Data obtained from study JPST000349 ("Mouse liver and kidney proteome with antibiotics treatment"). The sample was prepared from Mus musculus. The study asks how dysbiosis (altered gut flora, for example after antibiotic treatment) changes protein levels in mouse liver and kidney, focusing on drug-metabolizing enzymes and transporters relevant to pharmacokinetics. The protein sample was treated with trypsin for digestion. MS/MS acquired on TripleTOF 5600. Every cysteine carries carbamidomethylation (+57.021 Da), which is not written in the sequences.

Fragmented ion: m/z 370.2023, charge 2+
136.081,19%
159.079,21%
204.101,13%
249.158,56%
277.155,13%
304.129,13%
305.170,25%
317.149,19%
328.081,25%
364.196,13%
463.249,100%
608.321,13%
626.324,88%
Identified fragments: 249.158 is a2, 277.155 is b2, 463.249 is y5, 626.324 is y6
Peptide candidates:
1) IYSASAK 85%
PTMs: none | Mass error: -1.6 ppm | Explained intensity: 62% | Protein's organism: Mus musculus | Measured neutral mass: 738.390 Da | Residues the ladder does not order: S3-K7